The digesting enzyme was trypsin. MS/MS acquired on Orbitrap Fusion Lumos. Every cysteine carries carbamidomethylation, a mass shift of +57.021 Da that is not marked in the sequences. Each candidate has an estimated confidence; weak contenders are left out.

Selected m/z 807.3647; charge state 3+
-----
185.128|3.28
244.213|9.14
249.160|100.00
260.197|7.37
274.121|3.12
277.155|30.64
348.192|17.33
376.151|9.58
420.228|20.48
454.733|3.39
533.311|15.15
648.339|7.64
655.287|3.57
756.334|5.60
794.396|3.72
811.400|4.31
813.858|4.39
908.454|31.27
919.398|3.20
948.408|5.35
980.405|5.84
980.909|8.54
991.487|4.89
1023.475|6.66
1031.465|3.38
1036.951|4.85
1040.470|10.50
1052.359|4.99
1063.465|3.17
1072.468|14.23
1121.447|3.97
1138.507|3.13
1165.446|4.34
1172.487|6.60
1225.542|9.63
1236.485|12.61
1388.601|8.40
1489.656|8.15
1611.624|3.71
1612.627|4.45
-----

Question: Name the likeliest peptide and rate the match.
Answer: YIALGM[Oxidation]EHTYSDDPYDICLK
How sure: 99%
Alternative assignments: none in contention

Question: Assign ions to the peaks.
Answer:
249.160  a2
908.454  y7
277.155  b2
420.228  y3
348.192  b3
533.311  y4
1072.468  y18²⁺
1040.470  y18-CH4SO²⁺
1225.542  y10
376.151  DPY internal
980.909  y16²⁺ iso1
1388.601  y11
1489.656  y12
648.339  y5
260.197  y2
1023.475  y8
980.405  y16²⁺
948.408  y16-CH4SO²⁺
1036.951  y17²⁺
813.858  y13²⁺
811.400  y6
454.733  y7²⁺
185.128  IA internal
1063.465  y18-H2O²⁺
1138.507  y9
274.121  IC internal

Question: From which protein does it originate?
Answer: NADP-dependent alcohol dehydrogenase 3 (ADH3, Q24857), residues 105 to 124.

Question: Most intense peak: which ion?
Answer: m/z 249.160: a2, the first 2 residues (YI), charge 1+, minus CO.

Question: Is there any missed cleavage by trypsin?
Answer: No missed cleavages.

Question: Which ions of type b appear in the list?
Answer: b2 and b3.